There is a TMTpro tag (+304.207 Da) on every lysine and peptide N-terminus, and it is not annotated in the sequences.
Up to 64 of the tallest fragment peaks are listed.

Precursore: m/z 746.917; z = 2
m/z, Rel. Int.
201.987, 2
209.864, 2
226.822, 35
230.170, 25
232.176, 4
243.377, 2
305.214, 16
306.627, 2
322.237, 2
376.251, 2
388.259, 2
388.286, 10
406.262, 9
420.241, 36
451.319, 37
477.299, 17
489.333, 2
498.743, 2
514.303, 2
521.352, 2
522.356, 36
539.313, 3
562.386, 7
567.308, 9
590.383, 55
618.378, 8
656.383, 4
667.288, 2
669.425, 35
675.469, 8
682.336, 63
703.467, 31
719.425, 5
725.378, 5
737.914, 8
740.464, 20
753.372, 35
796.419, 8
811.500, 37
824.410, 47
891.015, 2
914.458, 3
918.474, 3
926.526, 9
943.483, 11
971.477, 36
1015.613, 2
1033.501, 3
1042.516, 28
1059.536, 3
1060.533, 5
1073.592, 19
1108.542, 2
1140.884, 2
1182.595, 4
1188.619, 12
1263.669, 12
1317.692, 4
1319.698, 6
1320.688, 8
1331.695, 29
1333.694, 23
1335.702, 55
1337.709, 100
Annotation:
b3: 682.336
b5: 824.410
y1: 451.319
y5: 811.500
y2: 522.356
b1: 420.241
b6: 971.477
b4: 753.372
y3: 669.425
b7: 1042.516
y4: 740.464
y7: 1073.592
tag ion: 305.214
a6: 943.483
b2: 567.308
y6: 926.526
a5: 796.419
precursor-H2O²⁺: 737.914
a4: 725.378
a2: 539.313
Hits:
1. DFDAAFAK, probability 0.99
Modifications: only the fixed ones
Elemental formula: C57[13C]14H107N11[15N]4O19
Bond coverage: 7 of 7

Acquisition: Proteolytic enzyme: trypsin. The instrument was Orbitrap Fusion Lumos.